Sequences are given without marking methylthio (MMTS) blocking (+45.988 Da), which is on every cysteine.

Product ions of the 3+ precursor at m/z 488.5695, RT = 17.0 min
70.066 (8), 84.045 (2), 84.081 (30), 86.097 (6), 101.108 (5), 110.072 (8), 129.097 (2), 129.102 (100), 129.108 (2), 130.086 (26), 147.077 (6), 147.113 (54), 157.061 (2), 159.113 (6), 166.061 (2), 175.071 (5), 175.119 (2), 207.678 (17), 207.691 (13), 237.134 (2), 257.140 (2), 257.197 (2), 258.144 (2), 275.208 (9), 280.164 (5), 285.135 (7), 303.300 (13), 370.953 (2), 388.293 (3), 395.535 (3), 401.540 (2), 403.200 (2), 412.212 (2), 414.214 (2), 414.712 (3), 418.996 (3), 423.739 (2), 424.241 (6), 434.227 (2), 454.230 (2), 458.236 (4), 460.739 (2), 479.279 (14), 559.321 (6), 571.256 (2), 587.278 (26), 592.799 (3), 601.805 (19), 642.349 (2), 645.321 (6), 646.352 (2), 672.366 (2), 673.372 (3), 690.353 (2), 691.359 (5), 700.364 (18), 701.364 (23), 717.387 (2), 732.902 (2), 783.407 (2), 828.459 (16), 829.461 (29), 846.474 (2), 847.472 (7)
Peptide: SSSPGQHHSPLSSR - fairly confident, 90%
Mods: none
Elemental formula: C59H94N22O22
Mass error: -3.2 ppm
Matched intensity: 15%
Protein: Zinc finger CCCH domain-containing protein 13 (Zc3h13, E9Q784)
Taxon: Mus musculus
Residues the ladder does not order: P4-Q6, P10-S13
Annotation:
| m/z | ion |
|---|---|
| 70.066 | imm(P) |
| 84.045 | imm(Q-NH3) |
| 86.097 | imm(L/I) |
| 110.072 | imm(H) |
| 147.077 | a2+ |
| 157.061 | b2-H2O+ |
| 175.071 | b2+ |
| 175.119 | y1+ |
| 280.164 | y5++ |
| 401.540 | y11+++ |
| 460.739 | y8++ |
| 559.321 | y5+ |
| 592.799 | y11-H2O++ |
| 601.805 | y11++ |
| 645.321 | y12++ |
| 646.352 | y6+ |
| 783.407 | y7+ |
Probably mixed in: SVRDEIKK, charge 2, m/z 487.79; its peaks: y1+ 147.113, y2+ 275.208, y3+ 388.293, b4+ 458.236, b5+ 587.278, b6+ 700.364, b7+ 828.459

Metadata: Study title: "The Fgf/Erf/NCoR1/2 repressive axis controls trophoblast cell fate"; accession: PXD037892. Sample species: Mus musculus. Conditions of this sample: strain: TSGFP trophoblast stem cell line; material: trophoblast stem cells; genotype: Tbl1x-3xFlag overexpression; treatment: PD0325901; dose: 3 µM; extract: anti-FLAG co-immunoprecipitation of nuclear extract, on-bead digest; method: Q Exactive HF. The protease used was trypsin. MS2 fragmentation method: HCD.